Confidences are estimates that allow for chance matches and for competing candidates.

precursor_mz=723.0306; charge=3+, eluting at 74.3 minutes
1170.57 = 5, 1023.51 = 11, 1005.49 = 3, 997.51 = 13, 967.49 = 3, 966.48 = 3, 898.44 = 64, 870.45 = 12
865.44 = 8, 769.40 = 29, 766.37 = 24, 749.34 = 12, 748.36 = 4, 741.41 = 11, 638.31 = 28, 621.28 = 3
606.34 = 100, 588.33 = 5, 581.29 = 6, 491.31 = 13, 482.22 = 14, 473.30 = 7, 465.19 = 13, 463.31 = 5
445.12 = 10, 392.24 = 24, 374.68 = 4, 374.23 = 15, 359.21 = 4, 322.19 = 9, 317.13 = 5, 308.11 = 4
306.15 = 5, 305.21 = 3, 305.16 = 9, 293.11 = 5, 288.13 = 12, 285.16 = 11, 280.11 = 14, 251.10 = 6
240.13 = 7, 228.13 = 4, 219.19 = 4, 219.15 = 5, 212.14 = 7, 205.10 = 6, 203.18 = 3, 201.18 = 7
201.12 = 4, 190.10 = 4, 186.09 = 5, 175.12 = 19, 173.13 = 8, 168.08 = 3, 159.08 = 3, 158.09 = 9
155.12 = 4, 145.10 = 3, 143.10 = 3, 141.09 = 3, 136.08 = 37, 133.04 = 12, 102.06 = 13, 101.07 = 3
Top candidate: [iTRAQ8plex]-SVDYEVFGTVQGVC[Carbamidomethyl]FR (99%)
Modified residues: an iTRAQ 8-plex tag on the N-terminus and carbamidomethylation on C14
Elemental formula: C90[13C]7H147N24[15N]O29S
Mass error: -1.0 ppm
Intensity explained: 86%
Protein match: Acylphosphatase-2 (Acyp2, P35745)
Residues: 7-22
Neutral mass: 2166.070 Da
Order not fixed by the main ion series: none
Peak annotations: 175.12 is y1, 322.19 is y2, 482.22 is y3, 581.29 is y4, 638.31 is y5, 766.37 is y6, 865.44 is y7, 966.48 is y8, 1023.51 is y9, 1170.57 is y10, 392.24 is b1, 491.31 is b2, 606.34 is b3, 769.40 is b4, 898.44 is b5, 997.51 is b6, 158.09 is y1-NH3, 305.16 is y2-NH3, 465.19 is y3-NH3, 621.28 is y5-NH3, 749.34 is y6-NH3, 1005.49 is y9-H2O, 473.30 is b2-H2O, 588.33 is b3-H2O, 463.31 is a2, 741.41 is a4, 870.45 is a5, 159.08 is int. GT, 173.13 is int. TV-CO, 186.09 is int. QG, 201.12 is int. TV, 205.10 is int. FG, 228.13 is int. VQ, 280.11 is int. C[Carbamidomethyl]F-CO, 285.16 is int. VQG, 288.13 is int. FGT-H2O, 293.11 is int. YE, 306.15 is int. FGT, 308.11 is int. C[Carbamidomethyl]F, 317.13 is int. GVC[Carbamidomethyl], 101.07 is imm. Q, 102.06 is imm. E, 133.04 is imm. C(cam), 136.08 is imm. Y, 305.21 is tag ion, 967.49 is y8 isotope

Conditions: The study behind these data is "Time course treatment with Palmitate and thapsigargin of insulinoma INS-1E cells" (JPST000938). The sample material stems from Rattus rattus. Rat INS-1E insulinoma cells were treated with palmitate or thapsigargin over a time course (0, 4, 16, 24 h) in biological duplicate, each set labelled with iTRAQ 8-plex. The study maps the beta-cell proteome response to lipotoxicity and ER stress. Sample details: material: INS-1E insulinoma cells; strain: INS-1E. Enzymatic digestion was performed using trypsin. The mass spectrometer used was LTQ Orbitrap Velos, with HCD as the fragmentation method.